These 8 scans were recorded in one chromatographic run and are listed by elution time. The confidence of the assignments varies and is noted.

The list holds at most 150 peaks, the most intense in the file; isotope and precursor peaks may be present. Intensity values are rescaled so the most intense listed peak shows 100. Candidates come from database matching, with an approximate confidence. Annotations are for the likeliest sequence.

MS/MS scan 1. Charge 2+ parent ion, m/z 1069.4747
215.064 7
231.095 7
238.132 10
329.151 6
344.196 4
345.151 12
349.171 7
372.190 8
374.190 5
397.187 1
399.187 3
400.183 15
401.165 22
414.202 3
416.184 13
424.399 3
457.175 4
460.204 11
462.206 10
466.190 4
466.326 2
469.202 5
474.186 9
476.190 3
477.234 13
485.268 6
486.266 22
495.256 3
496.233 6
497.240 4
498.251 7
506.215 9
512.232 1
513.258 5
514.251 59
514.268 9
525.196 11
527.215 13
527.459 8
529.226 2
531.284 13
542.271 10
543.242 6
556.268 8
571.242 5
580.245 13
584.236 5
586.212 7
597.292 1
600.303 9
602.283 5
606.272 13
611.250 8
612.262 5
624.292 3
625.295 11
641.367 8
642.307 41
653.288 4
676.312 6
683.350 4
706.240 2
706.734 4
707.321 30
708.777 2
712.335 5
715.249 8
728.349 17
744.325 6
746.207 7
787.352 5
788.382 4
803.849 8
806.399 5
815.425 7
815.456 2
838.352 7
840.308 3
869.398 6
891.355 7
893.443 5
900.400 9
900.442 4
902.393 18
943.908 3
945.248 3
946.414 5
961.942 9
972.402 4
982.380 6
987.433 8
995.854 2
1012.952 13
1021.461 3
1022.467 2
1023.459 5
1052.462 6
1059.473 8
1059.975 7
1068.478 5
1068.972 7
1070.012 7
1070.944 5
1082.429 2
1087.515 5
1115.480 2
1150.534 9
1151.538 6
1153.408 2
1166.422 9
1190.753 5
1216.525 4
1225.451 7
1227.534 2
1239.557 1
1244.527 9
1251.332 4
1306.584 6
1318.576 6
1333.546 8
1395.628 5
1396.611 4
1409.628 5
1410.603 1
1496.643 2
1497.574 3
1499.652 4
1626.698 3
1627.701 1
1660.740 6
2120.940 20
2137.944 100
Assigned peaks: b6+ 642.31, y6+ 707.32, b4+ 400.18, y5+ 606.27, y4+ 477.23, b6-NH3+ 625.30, y4-NH3+ 460.20, TEQD internal 474.19, b9+ 900.40, y18++ 961.94, b12+ 1244.53, y10+ 1150.53, b10+ 987.43, a4+ 372.19, y15-H2O++ 803.85, y3+ 349.17, b3+ 329.15, y12++ 676.31, b5-NH3+ 496.23, y16++ 869.40, y10+ 13C 1151.54, b16+ 1660.74, b5+ 513.26, y7+ 806.40, b5-NH3+ 13C 497.24, y7-H2O+ 788.38, b5-H2O+ 495.26, DNAL internal 414.20, b6-H2O+ 624.29, b11+ 1115.48, b12-NH3+ 1227.53
Candidate peptides:
* VDNALQ[Deamidated]SGNSQESVTEQDSK selected as M+1, 80%
* other, 20%

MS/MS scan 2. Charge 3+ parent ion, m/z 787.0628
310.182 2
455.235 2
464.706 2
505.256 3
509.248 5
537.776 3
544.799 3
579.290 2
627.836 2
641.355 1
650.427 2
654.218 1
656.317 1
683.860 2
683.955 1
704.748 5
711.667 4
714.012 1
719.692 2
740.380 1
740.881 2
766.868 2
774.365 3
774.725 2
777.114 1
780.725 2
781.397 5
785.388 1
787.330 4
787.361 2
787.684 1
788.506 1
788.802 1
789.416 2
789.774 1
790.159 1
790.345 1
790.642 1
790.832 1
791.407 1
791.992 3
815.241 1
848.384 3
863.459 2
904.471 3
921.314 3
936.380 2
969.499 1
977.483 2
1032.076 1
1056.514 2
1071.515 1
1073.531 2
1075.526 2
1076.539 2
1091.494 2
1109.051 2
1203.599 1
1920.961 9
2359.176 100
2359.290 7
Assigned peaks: p+ 2359.18, p-NH3+++ 781.40, y9++ 537.78, b18++ 1056.51, y8+ 977.48, b4+ 455.24, b9+ 1071.52, b13++ 740.38
Candidate peptides:
* GQP[Oxidation]REPQVYTLPPSREEMTK, 15%
* GQPREP[Oxidation]QVYTLPPSREEMTK, 15%
* other, 70%

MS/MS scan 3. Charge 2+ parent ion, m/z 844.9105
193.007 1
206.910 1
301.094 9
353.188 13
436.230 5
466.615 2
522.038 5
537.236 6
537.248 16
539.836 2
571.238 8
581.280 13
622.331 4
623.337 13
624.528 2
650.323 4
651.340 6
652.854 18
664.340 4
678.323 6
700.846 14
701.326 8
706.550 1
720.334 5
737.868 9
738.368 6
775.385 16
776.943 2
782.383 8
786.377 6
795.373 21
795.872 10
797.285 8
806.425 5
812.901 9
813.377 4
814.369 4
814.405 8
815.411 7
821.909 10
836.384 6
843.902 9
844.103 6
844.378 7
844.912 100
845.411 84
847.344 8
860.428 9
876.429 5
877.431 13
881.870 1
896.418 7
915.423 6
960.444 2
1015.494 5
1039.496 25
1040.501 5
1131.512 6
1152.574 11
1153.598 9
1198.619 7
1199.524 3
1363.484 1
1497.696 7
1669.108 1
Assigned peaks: p++ 844.91, p++ 13C 845.41, y9+ 1039.50, y14++ 795.37, y7+ 775.39, y12-NH3++ 700.85, y10+ 1152.57, y14++ 13C 795.87, y13++ 737.87, b8-H2O+ 896.42, y13++ 13C 738.37, y14-H2O++ 786.38, b5+ 537.24, p-NH3++ 836.38, GQHI internal 436.23, y8+ 876.43, y9+ 13C 1040.50, b6+ 650.32, a6+ 622.33, b7+ 813.38
Candidate peptides:
* VN[Deamidated]GQHIYTVVNAGC[Carbamidomethyl]R, 85%
* other, 15%

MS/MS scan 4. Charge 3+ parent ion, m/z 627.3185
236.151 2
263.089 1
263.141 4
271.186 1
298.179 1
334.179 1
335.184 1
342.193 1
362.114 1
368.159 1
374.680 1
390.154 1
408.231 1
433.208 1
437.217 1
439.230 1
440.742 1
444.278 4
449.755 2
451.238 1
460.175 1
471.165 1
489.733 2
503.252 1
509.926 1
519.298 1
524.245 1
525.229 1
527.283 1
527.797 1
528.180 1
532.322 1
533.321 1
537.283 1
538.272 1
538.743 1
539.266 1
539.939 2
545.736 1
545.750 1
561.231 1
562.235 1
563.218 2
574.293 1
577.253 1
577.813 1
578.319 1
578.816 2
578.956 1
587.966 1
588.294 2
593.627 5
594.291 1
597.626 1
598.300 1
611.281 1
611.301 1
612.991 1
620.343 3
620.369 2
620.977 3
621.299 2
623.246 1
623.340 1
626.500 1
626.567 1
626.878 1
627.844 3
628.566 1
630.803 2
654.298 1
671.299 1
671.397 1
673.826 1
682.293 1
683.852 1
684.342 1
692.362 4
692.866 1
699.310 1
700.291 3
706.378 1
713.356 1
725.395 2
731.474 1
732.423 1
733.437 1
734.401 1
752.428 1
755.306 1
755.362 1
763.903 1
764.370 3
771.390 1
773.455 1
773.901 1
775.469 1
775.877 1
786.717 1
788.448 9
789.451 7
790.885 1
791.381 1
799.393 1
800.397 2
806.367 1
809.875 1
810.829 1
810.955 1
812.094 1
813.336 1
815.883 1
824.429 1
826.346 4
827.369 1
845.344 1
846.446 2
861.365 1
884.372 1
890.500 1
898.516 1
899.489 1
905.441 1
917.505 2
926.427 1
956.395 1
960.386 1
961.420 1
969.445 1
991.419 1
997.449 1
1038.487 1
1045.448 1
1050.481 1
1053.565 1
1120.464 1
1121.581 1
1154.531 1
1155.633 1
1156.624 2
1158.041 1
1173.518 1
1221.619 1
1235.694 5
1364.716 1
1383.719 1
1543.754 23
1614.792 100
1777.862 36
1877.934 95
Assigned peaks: no assignments
Candidate peptides: unassigned

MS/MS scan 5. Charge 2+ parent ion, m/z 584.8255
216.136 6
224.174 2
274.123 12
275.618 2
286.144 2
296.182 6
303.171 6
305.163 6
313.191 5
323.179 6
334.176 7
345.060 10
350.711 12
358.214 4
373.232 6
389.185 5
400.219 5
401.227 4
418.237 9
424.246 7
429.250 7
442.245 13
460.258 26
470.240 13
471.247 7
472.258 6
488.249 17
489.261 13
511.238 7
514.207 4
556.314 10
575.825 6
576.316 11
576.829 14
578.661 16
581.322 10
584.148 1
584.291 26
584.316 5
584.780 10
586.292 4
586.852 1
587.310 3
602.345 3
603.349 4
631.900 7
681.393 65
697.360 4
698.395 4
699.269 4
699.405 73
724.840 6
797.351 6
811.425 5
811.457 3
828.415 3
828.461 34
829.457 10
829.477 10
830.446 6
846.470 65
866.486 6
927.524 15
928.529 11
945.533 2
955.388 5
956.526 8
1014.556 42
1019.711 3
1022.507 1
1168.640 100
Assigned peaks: no assignments
Candidate peptides: unassigned

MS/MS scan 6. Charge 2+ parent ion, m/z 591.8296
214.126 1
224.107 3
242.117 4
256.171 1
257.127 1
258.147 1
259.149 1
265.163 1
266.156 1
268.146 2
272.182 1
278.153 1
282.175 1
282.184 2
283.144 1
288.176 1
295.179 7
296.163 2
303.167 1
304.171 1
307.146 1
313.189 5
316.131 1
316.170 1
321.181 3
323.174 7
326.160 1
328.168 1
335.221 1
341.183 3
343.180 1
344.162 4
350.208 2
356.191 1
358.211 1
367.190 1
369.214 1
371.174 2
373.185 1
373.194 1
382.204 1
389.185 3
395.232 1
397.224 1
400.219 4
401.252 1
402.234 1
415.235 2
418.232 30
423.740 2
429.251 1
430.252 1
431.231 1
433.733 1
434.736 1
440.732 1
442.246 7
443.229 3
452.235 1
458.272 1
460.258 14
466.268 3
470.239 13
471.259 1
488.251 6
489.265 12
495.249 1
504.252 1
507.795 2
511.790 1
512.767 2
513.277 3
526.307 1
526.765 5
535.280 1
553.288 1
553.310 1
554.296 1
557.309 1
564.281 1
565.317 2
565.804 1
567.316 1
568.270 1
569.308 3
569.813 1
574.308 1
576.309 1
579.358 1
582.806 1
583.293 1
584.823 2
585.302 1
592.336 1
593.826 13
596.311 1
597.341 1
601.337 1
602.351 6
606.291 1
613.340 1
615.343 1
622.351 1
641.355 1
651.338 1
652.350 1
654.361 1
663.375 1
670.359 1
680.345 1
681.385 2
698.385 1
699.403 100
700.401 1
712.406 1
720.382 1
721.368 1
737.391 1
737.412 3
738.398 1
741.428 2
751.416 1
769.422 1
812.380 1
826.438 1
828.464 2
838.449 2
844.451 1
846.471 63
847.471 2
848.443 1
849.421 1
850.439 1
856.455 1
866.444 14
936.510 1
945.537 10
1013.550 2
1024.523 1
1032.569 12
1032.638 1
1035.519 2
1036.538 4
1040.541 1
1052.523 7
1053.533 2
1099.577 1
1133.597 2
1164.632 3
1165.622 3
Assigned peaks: y3+ 460.26, y3-H2O+ 442.25, y3-NH3+ 443.23, b6-NH3+ 606.29, b6-H2O++ 303.17, y4+ 557.31, y5+ 654.36, b8+ 849.42, b7+ 720.38, y7-H2O++ 431.23
Candidate peptides:
* SGRPQPPERR selected as M+3, 20%
* AGAVAARPGGAAGR selected as M+1, 10%
* other, 70%

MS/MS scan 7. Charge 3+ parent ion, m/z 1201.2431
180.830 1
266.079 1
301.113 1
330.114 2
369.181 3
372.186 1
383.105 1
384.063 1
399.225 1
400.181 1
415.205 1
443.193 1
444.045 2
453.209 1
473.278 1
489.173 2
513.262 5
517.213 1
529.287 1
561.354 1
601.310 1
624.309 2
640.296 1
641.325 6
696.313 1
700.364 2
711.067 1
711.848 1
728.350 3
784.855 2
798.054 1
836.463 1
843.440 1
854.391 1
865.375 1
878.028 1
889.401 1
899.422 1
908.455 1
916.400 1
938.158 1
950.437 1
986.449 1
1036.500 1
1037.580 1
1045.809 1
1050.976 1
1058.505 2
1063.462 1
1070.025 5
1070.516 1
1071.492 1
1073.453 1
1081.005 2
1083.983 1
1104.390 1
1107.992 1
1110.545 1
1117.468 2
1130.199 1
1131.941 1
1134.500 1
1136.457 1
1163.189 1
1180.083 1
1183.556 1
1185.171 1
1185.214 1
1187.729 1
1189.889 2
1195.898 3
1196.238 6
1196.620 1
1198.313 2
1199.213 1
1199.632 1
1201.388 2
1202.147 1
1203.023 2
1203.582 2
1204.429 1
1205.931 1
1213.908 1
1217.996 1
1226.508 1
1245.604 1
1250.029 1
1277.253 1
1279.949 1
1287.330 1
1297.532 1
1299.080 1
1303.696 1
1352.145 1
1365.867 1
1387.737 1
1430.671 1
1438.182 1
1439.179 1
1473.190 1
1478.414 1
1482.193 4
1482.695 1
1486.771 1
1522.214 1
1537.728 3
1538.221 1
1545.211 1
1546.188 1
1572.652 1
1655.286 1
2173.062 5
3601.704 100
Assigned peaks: no assignments
Candidate peptides: unidentified

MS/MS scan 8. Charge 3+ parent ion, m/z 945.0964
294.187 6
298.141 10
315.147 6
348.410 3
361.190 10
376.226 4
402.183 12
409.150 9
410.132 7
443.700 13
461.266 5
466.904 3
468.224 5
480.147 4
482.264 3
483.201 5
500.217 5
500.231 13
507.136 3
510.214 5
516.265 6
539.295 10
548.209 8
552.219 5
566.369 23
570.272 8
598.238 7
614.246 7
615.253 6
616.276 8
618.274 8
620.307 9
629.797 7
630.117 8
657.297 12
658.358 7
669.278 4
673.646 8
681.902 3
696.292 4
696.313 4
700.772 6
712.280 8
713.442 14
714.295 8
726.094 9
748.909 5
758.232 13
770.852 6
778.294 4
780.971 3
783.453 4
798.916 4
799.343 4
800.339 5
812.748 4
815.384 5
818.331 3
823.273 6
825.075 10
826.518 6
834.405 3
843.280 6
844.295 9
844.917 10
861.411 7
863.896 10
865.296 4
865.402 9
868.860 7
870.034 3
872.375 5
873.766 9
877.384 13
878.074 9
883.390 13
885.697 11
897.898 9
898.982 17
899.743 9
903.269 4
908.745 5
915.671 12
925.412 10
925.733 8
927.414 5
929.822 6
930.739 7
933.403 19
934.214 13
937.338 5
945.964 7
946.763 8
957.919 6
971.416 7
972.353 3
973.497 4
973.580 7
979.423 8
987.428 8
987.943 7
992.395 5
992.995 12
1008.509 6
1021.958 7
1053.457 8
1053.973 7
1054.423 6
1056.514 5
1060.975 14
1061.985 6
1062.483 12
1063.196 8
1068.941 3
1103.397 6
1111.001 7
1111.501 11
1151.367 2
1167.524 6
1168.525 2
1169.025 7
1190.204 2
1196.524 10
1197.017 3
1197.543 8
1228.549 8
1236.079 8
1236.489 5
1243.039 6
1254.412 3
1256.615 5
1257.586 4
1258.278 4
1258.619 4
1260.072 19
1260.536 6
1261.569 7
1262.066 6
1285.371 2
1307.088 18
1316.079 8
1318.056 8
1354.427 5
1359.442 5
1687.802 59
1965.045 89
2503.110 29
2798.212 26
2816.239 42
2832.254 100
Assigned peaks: y21++ 1260.07, y17++ 1060.98, b4+ 500.23, y14++ 863.90, y7-H2O+ 925.41, y16++ 987.43, y12++ 770.85, y19++ 1167.52, b2+ 315.15, y8+ 1056.51, y10+ 1256.62, b4-NH3+ 483.20, b6-NH3+ 696.31, y3+ 376.23
Candidate peptides:
* WQQGNVFSC[Carbamidomethyl]SVM[Oxidation]HEALH[Oxidation]NHYTQK, 10%
* WQQGNVFSC[Carbamidomethyl]SVM[Oxidation]H[Oxidation]EALHNHYTQK, 10%
* WQQGNVFSC[Carbamidomethyl]SVM[Oxidation]HEALHNH[Oxidation]YTQK, 10%
* other, 70%

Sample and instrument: Peptides were generated by digestion with trypsin. Spectra from Q Exactive.